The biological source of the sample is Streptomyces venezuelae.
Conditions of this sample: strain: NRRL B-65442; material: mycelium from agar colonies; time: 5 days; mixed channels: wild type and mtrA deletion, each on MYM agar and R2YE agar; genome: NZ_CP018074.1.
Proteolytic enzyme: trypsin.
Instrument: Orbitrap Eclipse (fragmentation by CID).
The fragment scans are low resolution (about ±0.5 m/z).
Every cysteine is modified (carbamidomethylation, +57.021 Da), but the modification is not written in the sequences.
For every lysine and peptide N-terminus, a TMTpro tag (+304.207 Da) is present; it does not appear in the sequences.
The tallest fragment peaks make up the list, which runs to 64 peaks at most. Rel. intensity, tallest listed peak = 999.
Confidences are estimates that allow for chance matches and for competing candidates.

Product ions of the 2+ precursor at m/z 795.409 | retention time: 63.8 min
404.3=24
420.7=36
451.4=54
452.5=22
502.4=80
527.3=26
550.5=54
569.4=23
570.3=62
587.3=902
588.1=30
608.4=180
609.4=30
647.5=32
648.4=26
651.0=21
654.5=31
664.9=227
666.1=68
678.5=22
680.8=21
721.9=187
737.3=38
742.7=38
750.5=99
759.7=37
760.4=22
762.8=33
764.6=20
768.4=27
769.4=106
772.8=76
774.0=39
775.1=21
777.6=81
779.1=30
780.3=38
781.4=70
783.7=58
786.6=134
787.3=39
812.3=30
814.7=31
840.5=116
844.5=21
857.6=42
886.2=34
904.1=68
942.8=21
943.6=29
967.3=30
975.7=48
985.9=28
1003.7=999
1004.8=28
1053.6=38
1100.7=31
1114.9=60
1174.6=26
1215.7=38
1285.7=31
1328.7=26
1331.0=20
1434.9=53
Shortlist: {"VLHDAYPDLNE": "99%"}
Elemental formula: C65[13C]7H109N15[15N]2O23
Calculated mass: 1588.8058 Da
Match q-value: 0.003
Measured neutral mass: 1588.803 Da
Fragment matches: 587.3 (y5), 750.5 (y6), 404.3 (b1), 654.5 (b3), 769.4 (b4), 840.5 (b5), 1003.7 (b6), 502.4 (b6++), 1100.7 (b7), 1215.7 (b8), 608.4 (b8++), 1328.7 (b9), 664.9 (b9++), 721.9 (b10++), 569.4 (y5-H2O), 570.3 (y5-NH3), 786.6 (precursor-H2O++), 588.1 (y5 13C), 1004.8 (b6 13C)